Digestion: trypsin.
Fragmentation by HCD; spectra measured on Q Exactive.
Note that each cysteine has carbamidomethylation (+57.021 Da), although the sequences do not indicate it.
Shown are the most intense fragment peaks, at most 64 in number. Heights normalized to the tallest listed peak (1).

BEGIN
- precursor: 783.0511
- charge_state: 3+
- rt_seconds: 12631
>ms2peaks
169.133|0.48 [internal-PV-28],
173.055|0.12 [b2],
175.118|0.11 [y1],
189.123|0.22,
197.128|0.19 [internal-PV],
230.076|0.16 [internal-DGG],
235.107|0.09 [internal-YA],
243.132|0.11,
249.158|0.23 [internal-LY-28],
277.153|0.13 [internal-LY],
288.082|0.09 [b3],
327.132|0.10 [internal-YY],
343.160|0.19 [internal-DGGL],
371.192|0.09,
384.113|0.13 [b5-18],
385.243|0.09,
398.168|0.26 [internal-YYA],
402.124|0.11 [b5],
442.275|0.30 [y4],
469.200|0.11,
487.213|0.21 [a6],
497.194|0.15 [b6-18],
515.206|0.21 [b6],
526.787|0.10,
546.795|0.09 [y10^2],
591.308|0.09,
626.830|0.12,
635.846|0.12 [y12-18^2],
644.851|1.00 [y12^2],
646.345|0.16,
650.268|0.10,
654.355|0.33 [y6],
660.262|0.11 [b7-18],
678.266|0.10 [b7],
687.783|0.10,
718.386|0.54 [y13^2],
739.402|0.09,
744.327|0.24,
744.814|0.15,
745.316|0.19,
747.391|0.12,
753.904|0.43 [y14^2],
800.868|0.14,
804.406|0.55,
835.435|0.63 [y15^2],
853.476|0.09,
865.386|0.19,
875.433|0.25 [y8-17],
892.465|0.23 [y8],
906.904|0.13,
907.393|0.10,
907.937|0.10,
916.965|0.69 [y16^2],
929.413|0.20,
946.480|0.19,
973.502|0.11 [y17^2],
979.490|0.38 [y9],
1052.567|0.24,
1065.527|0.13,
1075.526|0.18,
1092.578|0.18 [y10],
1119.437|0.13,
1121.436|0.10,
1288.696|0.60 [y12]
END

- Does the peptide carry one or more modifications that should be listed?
  Negative.

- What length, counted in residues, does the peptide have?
  Peptide length = 22 residues.

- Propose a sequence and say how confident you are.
  GDDGGLYYAFPVLSHTPDGLPR
Assignment confidence: 99%

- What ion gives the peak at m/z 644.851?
  It is y12^2 at m/z 644.851: the last 12 residues (PVLSHTPDGLPR), charge 2+.